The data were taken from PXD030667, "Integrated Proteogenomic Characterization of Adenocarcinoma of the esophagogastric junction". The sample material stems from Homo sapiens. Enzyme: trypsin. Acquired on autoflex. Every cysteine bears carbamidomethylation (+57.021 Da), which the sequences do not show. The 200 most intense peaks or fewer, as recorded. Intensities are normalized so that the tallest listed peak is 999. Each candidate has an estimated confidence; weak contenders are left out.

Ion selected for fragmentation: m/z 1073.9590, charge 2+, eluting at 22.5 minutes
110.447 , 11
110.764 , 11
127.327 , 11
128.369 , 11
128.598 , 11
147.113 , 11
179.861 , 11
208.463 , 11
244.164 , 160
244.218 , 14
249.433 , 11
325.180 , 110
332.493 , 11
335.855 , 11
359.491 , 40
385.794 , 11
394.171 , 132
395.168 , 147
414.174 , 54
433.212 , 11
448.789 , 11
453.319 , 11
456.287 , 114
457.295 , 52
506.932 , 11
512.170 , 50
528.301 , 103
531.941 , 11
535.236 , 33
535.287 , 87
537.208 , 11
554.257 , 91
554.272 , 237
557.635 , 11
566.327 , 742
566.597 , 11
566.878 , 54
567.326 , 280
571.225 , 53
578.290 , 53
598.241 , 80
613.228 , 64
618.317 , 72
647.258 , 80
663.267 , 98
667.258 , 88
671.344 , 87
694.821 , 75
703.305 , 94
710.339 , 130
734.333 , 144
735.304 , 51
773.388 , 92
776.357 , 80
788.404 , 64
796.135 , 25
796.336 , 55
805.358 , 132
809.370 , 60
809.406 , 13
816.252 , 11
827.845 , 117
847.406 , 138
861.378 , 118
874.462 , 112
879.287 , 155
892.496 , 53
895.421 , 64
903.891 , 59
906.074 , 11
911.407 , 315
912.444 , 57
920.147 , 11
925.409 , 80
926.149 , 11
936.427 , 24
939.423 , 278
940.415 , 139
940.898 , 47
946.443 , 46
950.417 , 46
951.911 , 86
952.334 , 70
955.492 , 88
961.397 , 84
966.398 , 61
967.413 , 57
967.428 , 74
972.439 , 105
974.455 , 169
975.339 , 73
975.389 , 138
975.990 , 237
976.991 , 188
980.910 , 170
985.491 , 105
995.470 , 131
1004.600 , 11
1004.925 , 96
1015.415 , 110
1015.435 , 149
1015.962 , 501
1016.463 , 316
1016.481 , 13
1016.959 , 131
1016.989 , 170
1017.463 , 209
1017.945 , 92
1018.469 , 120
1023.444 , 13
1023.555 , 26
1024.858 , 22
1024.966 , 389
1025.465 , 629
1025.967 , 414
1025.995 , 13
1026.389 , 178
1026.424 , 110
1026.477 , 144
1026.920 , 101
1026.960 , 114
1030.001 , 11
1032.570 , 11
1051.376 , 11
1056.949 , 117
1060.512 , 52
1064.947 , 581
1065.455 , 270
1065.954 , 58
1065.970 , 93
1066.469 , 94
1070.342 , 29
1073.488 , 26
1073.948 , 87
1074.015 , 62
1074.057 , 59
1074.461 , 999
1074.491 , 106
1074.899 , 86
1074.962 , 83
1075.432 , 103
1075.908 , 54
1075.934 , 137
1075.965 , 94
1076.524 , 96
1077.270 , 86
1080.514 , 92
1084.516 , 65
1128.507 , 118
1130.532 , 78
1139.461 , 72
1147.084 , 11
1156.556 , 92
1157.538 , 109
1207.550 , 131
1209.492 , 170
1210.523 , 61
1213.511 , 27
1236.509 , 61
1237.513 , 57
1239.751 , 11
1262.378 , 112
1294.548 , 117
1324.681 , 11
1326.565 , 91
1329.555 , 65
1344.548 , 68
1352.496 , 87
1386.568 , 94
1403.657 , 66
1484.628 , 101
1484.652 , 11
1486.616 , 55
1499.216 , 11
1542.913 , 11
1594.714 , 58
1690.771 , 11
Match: ETPRPEGGSPS[Phospho]PAGT[Phospho]PPQPK
Match confidence: 90%
PTMs: phosphorylation on S11 and phosphorylation on T15; Formula: C85H137N25O36P2; Monoisotopic mass: 2145.9133 Da; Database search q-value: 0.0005; Source protein: Junctophilin-2 (JPH2, Q9BR39); Position in protein: 476-495; Taxon: Homo sapiens; Neutral mass: 2145.903 Da
Fragment annotation: y5 = 566.327, prec-H3PO4^2 iso1 = 1025.465, prec-H2O^2 = 1064.947, prec-H3PO4^2 iso2 = 1025.967, prec-H3PO4^2 = 1024.966, b9 = 911.407, y5 iso1 = 567.326, prec-H2O^2 iso1 = 1065.455, y2 = 244.164, b6 = 710.339, y9-H3PO4 = 874.462, y9 = 972.439, b13-H2O^2 = 663.267, b19-H3PO4^2 = 951.911, y10 = 1139.461, y11 = 1236.509, prec-H2O^2 iso2 = 1065.954, y11 iso1 = 1237.513, y18-NH3^2 = 950.417, y1 = 147.113